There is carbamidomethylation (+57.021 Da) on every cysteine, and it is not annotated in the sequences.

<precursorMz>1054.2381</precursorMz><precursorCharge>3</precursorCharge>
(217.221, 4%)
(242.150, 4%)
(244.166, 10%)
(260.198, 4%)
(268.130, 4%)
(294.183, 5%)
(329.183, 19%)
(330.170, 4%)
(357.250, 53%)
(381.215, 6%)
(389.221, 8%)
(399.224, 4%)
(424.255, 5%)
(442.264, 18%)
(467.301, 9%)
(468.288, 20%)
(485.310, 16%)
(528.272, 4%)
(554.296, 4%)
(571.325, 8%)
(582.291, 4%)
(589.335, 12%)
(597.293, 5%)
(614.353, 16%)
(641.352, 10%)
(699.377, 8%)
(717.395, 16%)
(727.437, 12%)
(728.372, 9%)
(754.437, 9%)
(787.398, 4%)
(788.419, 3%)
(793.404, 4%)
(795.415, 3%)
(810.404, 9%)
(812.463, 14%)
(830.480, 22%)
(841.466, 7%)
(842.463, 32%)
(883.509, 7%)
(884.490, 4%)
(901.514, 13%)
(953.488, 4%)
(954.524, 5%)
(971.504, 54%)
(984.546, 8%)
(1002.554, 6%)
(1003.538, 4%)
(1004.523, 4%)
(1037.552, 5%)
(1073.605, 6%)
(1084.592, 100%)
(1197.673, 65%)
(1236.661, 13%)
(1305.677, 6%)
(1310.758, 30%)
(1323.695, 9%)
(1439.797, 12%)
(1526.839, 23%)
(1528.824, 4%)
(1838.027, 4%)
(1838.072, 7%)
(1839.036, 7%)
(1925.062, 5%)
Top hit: TVQLFQIATAYSPTLSELIIEDIEQPIK
Confidence: 0.99
Modifications: none | Explained intensity: 85% | Bonds covered: 22 of 27 | Source protein: Alpha-2-macroglobulin precursor (a2m2d, A0AB13A9Y3) | Protein positions: 442-469
Peak labels: int QL at 242.150, y2 at 260.198, b3 at 329.183, y3 at 357.250, int QLF at 389.221, int SPTL at 399.224, b4-H2O at 424.255, b4 at 442.264, y4-H2O at 467.301, y4-NH3 at 468.288, y4 at 485.310, b5-H2O at 571.325, b5 at 589.335, y5 at 614.353, int PTLSEL at 641.352, b6-H2O at 699.377, b6 at 717.395, y6 at 727.437, b7-H2O at 812.463, b7 at 830.480, y7 at 842.463, b8-H2O at 883.509, b8-NH3 at 884.490, b8 at 901.514, y8-H2O at 953.488, y17-NH3++ at 954.524, y8 at 971.504, b9-H2O at 984.546, b9 at 1002.554, b10 at 1073.605, y9 at 1084.592, y10 at 1197.673, b11 at 1236.661, b12-H2O at 1305.677, y11 at 1310.758, b12 at 1323.695, y12 at 1439.797, y13 at 1526.839, y16 at 1838.027, y16 isotope at 1839.036, y17 at 1925.062

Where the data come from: Sample source (organism): Danio rerio. Peptides were generated by digestion with trypsin. The measurements were made on Q Exactive HF. Fragment m/z values are singly charged equivalents where a charge could be assigned, and as recorded otherwise.